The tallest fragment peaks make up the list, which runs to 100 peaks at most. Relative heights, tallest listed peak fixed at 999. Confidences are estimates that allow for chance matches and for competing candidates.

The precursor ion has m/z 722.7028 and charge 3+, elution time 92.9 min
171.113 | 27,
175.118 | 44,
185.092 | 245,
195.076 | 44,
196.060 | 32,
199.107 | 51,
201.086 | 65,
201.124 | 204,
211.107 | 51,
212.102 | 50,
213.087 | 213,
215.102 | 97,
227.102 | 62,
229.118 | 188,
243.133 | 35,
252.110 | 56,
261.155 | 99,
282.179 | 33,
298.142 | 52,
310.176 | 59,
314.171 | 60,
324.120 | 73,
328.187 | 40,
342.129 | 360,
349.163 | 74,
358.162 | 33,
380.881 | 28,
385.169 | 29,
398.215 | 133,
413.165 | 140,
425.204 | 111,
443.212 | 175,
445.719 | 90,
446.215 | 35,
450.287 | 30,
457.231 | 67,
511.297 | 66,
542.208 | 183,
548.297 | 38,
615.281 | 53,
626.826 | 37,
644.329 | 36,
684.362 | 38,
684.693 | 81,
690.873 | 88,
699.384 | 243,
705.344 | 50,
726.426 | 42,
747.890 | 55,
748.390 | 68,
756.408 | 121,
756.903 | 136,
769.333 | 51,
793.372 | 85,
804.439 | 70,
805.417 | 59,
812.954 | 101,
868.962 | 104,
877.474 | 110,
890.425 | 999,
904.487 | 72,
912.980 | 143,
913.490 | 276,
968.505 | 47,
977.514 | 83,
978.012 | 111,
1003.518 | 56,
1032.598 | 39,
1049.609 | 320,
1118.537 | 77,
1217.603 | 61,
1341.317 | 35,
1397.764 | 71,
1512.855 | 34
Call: DPEAEINPNHPNLTILHNK
Reliability: 0.99
Molecular formula: C94H148N28O31
Theoretical neutral mass: 2165.0865 Da
Error: +0.0 ppm
Matched intensity: 59%
Cleavages seen: 11 of 18
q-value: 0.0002
Taxon: Aquifex aeolicus
Observed mass: 2165.087 Da
Termini: one end was not made by the enzyme
Order taken from the database: P8-H10, P11-I15, N18-K19
Fragment assignments: y2 (261.16), y3 (398.22), y4 (511.30), y9 (1049.61), y12 (1397.76), y12++ (699.38), y13++ (756.41), y14++ (812.95), y15++ (877.47), y16++ (912.98), y17++ (977.51), y18+++ (684.36), b2 (213.09), b3 (342.13), b4 (413.17), b5 (542.21), b7 (769.33), y9-NH3 (1032.60), y12-NH3++ (690.87), y13-NH3++ (747.89), y14-NH3++ (804.44), y15-NH3++ (868.96), y16-NH3++ (904.49), y17-H2O++ (968.51), b2-H2O (195.08), b3-H2O (324.12), a2 (185.09), a4 (385.17), PE-CO internal (199.11), EA internal (201.09), NP internal (212.10), PE internal (227.10), EI internal (243.13), NH internal (252.11), PEA internal (298.14), AEI internal (314.17), PNH internal (349.16), EAEI internal (443.21), PNHP internal (446.22), y18+++ isotope (684.69), y13-NH3++ isotope (748.39), y13++ isotope (756.90), y17++ isotope (978.01)

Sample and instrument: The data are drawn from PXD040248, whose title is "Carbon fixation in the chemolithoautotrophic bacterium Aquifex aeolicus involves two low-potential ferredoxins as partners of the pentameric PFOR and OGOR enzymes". Taxonomy: Aquifex aeolicus. The sample: strain: VF5; material: cells; medium: SME mineral medium with thiosulfate under H2/CO2; time: late exponential phase; extract: total protein extract (5% SDS), S-Trap digestion. For digestion, trypsin was used. The fragmentation method was HCD, and the measurements were made on Q Exactive.